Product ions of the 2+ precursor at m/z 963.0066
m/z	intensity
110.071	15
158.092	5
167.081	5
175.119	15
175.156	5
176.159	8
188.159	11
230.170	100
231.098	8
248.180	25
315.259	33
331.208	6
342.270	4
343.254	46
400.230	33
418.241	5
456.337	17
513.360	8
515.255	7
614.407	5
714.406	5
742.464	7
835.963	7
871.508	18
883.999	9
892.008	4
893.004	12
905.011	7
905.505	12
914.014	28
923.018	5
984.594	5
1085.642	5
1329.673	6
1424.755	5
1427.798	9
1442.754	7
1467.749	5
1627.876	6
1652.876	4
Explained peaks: 175.12 y(1) +R; 331.21 y(3) +GV; 343.25 b(1) +(+229.16)-I; 456.34 b(2) +L; 513.36 b(3) +G; 614.41 b(4) +T; 742.46 b(5) +Q; 871.51 b(6) +E; 984.59 b(7) +I; 1085.64 b(8) +T; 1427.80 b(11) +ARD; 714.41 b(11)^2; 158.09 y(1)-17; 400.23 y(4)-98; 515.26 y(5)-98; 315.26 a(1); 914.01 p-98^2; 230.17 whole tag
Candidate: (+229.16)-ILGTQEITARDS(+79.97)GVR
Confidence in the match: very high, 99%
Could also be: n/a
Modifications: a TMT 6/10/11-plex tag on the N-terminus and phosphorylation on S12
Theoretical neutral mass: 1923.9982 Da
Mass error: +0.2 ppm
Intensity explained: 67%
Cleavages seen: 11 of 14
Species: Homo sapiens
Measured neutral mass: 1923.999 Da

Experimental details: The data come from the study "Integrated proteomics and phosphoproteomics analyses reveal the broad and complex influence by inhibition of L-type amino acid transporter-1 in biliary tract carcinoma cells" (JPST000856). The sample analysed here came from Homo sapiens. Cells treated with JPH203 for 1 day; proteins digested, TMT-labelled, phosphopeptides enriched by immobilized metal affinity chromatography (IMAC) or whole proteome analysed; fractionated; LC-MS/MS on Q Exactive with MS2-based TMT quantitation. Conditions of this sample: strain: KKU-213; material: biliary tract cancer cells; extract: IMAC phosphopeptide enrichment. For digestion, trypsin was used. The measurements were made on Q Exactive.